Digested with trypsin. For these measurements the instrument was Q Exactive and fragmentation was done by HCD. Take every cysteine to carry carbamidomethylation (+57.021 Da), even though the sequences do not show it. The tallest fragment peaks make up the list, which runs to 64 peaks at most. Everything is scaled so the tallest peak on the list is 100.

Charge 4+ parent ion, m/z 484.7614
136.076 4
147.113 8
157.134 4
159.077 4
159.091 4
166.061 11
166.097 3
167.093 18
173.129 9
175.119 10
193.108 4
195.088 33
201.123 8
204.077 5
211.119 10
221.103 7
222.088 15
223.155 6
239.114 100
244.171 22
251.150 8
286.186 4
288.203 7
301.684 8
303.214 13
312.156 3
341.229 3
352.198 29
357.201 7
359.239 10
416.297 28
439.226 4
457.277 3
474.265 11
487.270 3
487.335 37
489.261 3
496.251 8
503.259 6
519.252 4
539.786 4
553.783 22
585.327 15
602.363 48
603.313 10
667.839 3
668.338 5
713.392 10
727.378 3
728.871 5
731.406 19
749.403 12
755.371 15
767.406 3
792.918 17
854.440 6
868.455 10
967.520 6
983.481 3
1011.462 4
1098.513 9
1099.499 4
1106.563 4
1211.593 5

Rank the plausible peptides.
{"THLSGPLRDEVEDALRK": "99%"}

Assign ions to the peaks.
y_1 at 147.113; y_2 at 303.214; y_3 at 416.297; y_4 at 487.335; y_4++ at 244.171; y_5 at 602.363; y_5++ at 301.684; y_6 at 731.406; y_13++ at 749.403; y_14++ at 792.918; b_2 at 239.114; b_3 at 352.198; b_4 at 439.226; b_5 at 496.251; b_9++ at 489.261; b_10 at 1106.563; b_10++ at 553.783; b_11++ at 603.313; b_12++ at 667.839; y_2-NH3 at 286.186; y_6-H2O at 713.392; y_6-H2O++ at 357.201; b_2-H2O at 221.103; a_2 at 211.119; internal LS-CO at 173.129; internal LS at 201.123; internal HL-CO at 223.155; internal HL at 251.150; internal ALR at 341.229

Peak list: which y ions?
y1, y2, y3, y4, y5, y6, y13 and y14.

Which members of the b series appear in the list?
b2, b3, b4, b5, b9, b10, b11 and b12.

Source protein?
Pentacotripeptide-repeat region of PRORP domain-containing protein (LtaPh_2904451, A0A640KL19, Leishmania tarentolae), residues 354 to 370.

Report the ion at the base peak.
m/z 239.114 corresponds to b_2, i.e. the first 2 residues (TH), charge 1+.